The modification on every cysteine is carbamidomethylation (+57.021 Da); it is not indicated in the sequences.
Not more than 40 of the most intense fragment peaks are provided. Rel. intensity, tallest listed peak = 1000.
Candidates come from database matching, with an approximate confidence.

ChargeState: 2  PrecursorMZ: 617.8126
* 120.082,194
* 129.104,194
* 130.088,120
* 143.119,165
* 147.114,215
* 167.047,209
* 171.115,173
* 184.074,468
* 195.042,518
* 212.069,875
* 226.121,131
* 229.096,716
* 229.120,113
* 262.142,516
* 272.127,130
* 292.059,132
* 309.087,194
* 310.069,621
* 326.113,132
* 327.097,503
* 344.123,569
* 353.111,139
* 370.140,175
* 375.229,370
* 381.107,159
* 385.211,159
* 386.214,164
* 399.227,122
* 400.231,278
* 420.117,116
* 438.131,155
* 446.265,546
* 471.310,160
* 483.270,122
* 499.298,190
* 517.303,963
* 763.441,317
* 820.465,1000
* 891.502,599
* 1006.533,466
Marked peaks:
y1: 147.114
y2: 262.142
y3: 375.229
y4: 446.265
y5: 517.303
y7: 763.441
y8: 820.465
y9: 891.502
y10: 1006.533
b2: 229.096
b3: 344.123
y1-18: 129.104
y1-17: 130.088
b2-17: 212.069
b3-18: 326.113
b3-17: 327.097
VA-28 internal: 143.119
VA internal: 171.115
LD internal: 229.120
immonium F: 120.082
Candidates, best first: {"NNDAGFVAALDK": "99%"}
Modifications: none
Theoretical neutral mass: 1233.5990 Da
Precursor error: +9.5 ppm
Matched intensity: 67%
Source protein: Cullin-1 (CUL1, Q13616)
Neutral mass: 1233.611 Da
Order taken from the database: F6-V7

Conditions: organism=Homo sapiens. Ions fragmented via HCD.